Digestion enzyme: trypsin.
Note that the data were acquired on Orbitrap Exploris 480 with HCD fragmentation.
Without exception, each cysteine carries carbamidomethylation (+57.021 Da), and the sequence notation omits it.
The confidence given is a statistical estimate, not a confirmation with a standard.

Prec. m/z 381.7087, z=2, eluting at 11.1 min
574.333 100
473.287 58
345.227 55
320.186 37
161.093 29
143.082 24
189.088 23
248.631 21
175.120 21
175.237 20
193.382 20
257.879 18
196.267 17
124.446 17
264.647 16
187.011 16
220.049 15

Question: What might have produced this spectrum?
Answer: STTQAVR (prob. 98%)

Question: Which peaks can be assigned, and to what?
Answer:
161.093	a(2)
175.120	y(1)
189.088	b(2)
345.227	y(3)
473.287	y(4)
574.333	y(5)

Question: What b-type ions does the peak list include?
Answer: b2.